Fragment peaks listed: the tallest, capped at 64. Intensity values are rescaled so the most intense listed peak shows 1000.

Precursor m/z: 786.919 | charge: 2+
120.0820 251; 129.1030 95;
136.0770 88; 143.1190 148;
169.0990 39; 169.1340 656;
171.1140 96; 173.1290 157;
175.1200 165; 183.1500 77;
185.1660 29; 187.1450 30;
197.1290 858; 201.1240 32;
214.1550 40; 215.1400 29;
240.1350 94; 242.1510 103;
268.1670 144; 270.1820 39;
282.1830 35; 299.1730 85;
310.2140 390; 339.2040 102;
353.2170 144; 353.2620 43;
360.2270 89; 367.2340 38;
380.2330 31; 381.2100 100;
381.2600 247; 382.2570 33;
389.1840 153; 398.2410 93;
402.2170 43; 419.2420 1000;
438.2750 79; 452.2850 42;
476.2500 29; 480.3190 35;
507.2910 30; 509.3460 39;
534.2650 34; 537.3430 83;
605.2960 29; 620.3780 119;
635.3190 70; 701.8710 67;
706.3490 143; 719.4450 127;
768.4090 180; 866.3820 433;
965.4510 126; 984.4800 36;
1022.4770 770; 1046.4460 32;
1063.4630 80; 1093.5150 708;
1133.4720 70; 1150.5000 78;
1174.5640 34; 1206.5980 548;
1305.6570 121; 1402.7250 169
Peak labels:
175.1200,y_1 +R
419.2420,y_3 +PF
534.2650,y_4 +D
635.3190,y_5 +T
706.3490,y_6 +A
866.3820,y_7 +C[Carbamidomethyl]
965.4510,y_8 +V
1022.4770,y_9 +G
1093.5150,y_10 +A
1206.5980,y_11 +L
1305.6570,y_12 +V
1402.7250,y_13 +P
701.8710,y_13++
171.1140,b_2 +AV
268.1670,b_3 +P
367.2340,b_4 +V
480.3190,b_5 +L
402.2170,y_3-NH3
143.1190,a_2
169.1340,int. VP-CO
197.1290,int. VP
242.1510,int. LAG
310.2140,int. PVL
438.2750,int. PVLAG
537.3430,int. PVLAGV
120.0820,Imm-F
Plausible peptides: {"AVPVLAGVC[Carbamidomethyl]ATDPFR": "99%"}
Mods: carbamidomethylation on C9; Molecular formula: C70H113N19O20S; Calculated mass: 1571.8130 Da; Bond coverage: 12 of 14

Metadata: Taxon: Arabidopsis thaliana. Recorded for this sample: strain: Col-0; genotype: wild type; material: seedlings (cotyledons); treatment: lincomycin; time: 6 days after sowing; extract: soluble protein fraction. The proteins underwent trypsin digestion. Note that the instrument was Q Exactive.